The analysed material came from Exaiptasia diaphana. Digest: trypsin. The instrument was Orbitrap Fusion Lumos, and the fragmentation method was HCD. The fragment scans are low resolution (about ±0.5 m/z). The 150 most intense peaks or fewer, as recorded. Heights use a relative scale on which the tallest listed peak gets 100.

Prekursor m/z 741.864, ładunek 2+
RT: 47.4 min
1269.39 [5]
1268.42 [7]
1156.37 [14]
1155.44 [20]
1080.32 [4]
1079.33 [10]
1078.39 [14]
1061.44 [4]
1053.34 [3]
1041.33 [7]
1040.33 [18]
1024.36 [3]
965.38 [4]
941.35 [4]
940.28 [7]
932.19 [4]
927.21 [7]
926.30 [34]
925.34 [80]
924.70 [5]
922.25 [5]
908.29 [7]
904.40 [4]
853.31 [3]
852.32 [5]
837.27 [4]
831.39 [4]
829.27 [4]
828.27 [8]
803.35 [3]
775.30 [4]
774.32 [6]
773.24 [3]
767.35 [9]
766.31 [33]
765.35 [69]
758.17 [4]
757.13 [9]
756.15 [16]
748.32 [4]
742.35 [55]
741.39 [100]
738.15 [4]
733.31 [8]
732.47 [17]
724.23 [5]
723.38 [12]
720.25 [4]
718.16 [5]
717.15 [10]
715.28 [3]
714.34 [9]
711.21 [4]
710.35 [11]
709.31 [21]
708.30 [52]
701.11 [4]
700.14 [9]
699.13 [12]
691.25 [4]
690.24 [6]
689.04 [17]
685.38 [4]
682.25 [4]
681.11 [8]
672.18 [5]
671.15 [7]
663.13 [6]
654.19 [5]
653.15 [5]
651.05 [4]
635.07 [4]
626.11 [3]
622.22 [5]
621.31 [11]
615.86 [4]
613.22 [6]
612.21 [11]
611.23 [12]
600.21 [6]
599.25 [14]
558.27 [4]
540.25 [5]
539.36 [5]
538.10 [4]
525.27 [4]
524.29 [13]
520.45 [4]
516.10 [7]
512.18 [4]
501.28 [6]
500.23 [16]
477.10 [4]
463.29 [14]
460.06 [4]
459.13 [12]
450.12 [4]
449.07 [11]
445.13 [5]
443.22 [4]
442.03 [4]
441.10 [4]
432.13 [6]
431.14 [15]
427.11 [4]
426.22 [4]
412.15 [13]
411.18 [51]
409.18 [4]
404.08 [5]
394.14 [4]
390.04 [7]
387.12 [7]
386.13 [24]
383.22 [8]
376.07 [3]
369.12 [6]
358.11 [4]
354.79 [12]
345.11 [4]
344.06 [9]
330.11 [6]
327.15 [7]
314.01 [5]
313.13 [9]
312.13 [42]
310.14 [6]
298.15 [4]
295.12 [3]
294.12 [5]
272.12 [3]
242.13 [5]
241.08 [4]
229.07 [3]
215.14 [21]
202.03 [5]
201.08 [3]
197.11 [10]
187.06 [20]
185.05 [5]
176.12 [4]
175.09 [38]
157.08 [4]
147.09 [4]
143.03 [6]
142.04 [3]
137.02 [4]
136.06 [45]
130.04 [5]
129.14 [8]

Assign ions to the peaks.
m/z 925.34: y8
m/z 175.09: y1
m/z 926.30: y8 iso1
m/z 386.13: y3
m/z 215.14: b2
m/z 187.06: a2
m/z 1155.44: y10
m/z 1040.33: y9
m/z 500.23: y4
m/z 599.25: y5
m/z 463.29: y8^2
m/z 1156.37: y10 iso1
m/z 197.11: b2-H2O
m/z 714.34: y6
m/z 828.27: y7
m/z 1268.42: y11
m/z 387.12: y3 iso1
m/z 1041.33: y9 iso1
m/z 310.14: b3-H2O
m/z 600.21: y5 iso1
m/z 501.28: y4 iso1
m/z 369.12: y3-NH3
m/z 540.25: b5-H2O
m/z 1269.39: y11 iso1
m/z 558.27: b5
m/z 157.08: y1-H2O
m/z 965.38: b9-H2O
m/z 829.27: y7 iso1
m/z 443.22: b4
m/z 272.12: y2-NH3
m/z 715.28: y6 iso1

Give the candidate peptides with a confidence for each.
LTLDDPNDVNPNR, probability 99%

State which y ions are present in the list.
y1, y3, y4, y5, y6, y7, y8, y9, y10 and y11.

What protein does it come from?
Uncharacterized protein (A0A913XS73), residues 35 to 47 (not unique: other genes encoding it, 1).

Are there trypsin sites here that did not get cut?
None were missed.

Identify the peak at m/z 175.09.
That peak, m/z 175.09, is y1: the last residue (R), charge 1+.